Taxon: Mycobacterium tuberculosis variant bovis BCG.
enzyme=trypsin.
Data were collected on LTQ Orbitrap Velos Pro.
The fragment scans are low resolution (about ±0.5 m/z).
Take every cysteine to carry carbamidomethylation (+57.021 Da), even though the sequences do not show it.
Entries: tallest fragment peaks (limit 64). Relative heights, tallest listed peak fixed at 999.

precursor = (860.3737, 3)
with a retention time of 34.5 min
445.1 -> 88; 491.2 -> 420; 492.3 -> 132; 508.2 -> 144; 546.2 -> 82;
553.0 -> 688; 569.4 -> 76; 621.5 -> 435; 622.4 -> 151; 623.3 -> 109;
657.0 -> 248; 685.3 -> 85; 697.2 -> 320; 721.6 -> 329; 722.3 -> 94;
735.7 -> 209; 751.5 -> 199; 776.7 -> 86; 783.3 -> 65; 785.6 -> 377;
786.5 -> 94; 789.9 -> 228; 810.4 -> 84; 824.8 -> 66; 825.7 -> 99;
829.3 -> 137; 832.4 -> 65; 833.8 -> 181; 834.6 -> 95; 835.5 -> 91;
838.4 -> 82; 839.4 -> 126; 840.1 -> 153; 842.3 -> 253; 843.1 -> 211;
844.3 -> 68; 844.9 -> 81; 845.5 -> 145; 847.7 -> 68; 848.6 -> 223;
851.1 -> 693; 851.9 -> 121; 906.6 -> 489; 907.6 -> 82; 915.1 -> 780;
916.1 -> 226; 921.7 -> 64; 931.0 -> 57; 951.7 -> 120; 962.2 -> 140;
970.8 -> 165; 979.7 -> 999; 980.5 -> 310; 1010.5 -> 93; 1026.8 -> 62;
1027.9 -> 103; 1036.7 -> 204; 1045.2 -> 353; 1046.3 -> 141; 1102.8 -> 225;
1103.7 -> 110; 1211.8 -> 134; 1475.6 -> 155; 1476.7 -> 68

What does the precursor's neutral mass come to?
2578.099 Da, i.e. (m/z − 1.00728) × 3.

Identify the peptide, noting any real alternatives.
[Gln->pyro-Glu]-QTYDMEQMQEAHPLRDDFWR
Assignment confidence: 0.99

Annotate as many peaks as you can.
b4 491.2
b4+i 492.3
y3 508.2
y8(2+) 553.0
y9(2+) 621.5
y10(2+) 657.0
y16(3+) 697.2
y11(2+) 721.6
y17(3+) 735.7
b6 751.5
y12(2+) 785.6
y18(3+) 789.9
y13(2+) 851.1
y14(2+) 915.1
b15(2+) 921.7
y15(2+) 979.7
b8 1010.5
y16(2+) 1045.2
y17(2+) 1102.8
b12 1475.6
b12+i 1476.7

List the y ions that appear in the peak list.
y3, y8, y9, y10, y11, y12, y13, y14, y15, y16, y17 and y18.

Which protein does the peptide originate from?
Hydrolase (cocE_1, A0A045ISS9), residues 239 to 258; number of other genes with the same peptide: 1.

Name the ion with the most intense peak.
mz=979.7; ion=y15(2+); description=the last 15 residues (EQMQEAHPLRDDFWR), charge 2+